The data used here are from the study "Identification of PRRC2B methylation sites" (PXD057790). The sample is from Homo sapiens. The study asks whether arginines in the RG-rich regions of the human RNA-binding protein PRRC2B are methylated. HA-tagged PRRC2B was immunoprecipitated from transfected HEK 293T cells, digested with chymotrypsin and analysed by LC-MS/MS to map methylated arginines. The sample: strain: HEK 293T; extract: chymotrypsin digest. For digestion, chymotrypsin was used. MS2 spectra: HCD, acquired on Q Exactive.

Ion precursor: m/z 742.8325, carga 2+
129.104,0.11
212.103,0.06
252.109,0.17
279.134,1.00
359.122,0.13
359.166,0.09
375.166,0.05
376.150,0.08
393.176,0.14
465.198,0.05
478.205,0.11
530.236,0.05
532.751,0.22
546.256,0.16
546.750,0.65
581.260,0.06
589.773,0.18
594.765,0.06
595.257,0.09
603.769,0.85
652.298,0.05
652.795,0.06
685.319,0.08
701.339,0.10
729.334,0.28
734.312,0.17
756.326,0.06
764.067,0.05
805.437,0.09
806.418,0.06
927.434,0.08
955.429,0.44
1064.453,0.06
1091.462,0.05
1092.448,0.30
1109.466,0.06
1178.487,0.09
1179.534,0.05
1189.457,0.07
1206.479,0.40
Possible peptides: {"DSRPC[Carbamidomethyl]LPEHNPY": "99%"}
Mods: carbamidomethylation on C5
Elemental formula: C63H93N19O21S
Explained intensity: 69%
Cleavages seen: 7 of 11
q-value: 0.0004
Taxon: Homo sapiens
Observed mass: 1483.650 Da
Residues the ladder does not order: S2-R3, P4-L6, P7-E8
Fragment ions:
  279.134 y2
  393.176 y3
  530.236 y4
  756.326 y6
  685.319 y11(2+)
  359.166 b3
  729.334 b6
  955.429 b8
  546.750 b9(2+)
  603.769 b10(2+)
  652.298 b11(2+)
  375.166 y3-18
  376.150 y3-17
  1109.466 y9-17
  594.765 b10-18(2+)
  595.257 b10-17(2+)
  701.339 a6
  927.434 a8
  734.312 parent-17(2+)
  212.103 NP internal
  252.109 HN internal
  478.205 PEHN internal
  652.795 b11(2+) 13C